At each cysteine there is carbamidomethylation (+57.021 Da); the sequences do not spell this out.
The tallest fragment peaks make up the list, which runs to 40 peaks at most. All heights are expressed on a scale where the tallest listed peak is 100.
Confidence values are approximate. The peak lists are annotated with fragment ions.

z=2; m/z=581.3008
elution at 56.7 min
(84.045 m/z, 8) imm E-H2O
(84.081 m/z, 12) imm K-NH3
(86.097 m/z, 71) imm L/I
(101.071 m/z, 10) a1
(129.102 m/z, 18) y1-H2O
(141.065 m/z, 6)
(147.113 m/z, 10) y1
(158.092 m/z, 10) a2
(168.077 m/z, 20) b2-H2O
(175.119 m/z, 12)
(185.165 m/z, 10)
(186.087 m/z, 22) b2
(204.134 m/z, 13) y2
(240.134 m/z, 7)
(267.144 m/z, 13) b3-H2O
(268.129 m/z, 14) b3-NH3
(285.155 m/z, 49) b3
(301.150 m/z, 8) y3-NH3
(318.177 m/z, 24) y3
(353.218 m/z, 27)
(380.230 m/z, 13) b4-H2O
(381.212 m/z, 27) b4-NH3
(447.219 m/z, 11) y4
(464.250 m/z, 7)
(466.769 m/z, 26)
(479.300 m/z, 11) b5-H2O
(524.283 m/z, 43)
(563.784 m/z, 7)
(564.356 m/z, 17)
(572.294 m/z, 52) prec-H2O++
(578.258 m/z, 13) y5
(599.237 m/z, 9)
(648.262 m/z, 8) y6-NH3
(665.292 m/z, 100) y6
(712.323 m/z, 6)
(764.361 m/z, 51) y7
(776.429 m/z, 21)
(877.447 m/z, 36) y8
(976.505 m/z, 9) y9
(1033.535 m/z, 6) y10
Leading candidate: QGVLVSMENGK [99%]
Elemental formula: C48H84N14O17S
Mass error: +0.9 ppm
Share of listed intensity explained: 76%
Backbone bonds with an ion: 10 of 10
Neutral mass: 1160.587 Da
Residues the ladder does not order: none

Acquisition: This one is from Bacillus atrophaeus ATCC 9372. The sample: strain: ATCC 9372; material: spores; extract: SDS-PAGE single band, trypsin digest. Proteolysis: trypsin. For these measurements the instrument was Q Exactive HF.